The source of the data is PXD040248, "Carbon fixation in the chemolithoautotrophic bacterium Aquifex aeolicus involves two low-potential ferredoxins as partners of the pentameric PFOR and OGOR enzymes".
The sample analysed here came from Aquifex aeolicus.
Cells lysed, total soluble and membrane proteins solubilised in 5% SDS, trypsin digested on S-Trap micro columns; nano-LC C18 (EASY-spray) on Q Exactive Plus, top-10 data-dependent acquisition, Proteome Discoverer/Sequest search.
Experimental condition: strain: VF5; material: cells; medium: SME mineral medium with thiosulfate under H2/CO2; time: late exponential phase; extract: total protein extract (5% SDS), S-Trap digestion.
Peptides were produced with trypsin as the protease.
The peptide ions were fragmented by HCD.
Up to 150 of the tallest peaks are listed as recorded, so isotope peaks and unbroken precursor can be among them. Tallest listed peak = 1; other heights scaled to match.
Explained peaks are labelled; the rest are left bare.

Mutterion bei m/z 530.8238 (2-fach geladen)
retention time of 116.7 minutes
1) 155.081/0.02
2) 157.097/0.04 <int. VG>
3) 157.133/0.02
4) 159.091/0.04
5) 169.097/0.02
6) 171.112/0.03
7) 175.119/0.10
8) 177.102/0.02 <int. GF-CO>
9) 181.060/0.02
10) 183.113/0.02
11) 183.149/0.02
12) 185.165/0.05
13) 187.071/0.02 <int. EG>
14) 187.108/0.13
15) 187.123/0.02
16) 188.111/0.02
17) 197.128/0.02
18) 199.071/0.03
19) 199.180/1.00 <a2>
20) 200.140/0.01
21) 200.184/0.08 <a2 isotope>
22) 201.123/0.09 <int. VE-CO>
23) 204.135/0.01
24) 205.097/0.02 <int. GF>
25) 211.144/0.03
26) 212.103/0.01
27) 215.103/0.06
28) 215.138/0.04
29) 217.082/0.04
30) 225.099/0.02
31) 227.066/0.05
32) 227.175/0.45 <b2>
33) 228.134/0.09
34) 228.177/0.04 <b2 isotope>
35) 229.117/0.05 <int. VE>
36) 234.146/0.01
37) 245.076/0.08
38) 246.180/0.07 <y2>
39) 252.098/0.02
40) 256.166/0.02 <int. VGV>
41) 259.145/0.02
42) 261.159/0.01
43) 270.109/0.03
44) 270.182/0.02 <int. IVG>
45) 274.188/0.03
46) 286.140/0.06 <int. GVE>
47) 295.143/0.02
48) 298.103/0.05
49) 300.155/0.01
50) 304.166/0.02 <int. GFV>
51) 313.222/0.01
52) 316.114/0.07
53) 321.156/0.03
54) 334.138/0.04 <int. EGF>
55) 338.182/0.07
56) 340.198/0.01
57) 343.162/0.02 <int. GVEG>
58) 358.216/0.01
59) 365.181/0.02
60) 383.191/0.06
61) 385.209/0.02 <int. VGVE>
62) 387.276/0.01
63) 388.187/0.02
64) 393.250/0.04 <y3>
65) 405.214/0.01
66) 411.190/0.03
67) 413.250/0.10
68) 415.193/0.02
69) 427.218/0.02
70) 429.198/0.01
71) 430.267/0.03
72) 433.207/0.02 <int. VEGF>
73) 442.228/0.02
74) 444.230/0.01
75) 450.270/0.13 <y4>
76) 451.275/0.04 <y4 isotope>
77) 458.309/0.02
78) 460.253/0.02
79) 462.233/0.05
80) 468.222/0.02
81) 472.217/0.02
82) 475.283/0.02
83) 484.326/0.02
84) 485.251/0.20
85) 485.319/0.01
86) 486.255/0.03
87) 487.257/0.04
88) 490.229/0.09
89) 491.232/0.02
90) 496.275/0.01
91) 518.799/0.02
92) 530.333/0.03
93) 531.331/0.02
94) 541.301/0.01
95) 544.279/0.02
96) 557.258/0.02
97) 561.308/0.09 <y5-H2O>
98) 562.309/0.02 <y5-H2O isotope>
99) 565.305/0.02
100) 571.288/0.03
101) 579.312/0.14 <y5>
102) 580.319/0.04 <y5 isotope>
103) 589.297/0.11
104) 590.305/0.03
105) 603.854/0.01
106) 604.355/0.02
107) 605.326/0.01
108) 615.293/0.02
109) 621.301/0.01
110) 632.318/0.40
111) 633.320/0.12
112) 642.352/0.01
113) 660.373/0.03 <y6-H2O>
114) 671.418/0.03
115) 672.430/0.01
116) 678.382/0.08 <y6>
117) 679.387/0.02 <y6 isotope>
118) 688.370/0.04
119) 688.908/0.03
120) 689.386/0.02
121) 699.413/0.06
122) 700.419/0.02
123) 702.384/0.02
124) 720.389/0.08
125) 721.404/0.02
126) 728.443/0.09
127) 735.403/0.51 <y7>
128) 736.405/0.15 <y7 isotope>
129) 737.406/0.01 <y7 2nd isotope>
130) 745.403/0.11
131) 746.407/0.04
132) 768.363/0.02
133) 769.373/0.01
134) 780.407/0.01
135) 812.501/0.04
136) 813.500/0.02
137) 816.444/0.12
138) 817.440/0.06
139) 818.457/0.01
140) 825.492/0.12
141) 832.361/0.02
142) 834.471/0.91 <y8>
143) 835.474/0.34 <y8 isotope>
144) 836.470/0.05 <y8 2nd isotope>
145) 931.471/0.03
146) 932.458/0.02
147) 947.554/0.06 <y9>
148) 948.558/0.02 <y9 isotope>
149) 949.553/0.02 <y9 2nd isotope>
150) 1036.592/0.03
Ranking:
1) LIVGVEGFVK | very strong, 99%
Mods: none | Chemical formula: C51H85N11O13 | Monoisotopic mass: 1059.6328 Da | Matched intensity: 53% | Bonds covered: 8 of 9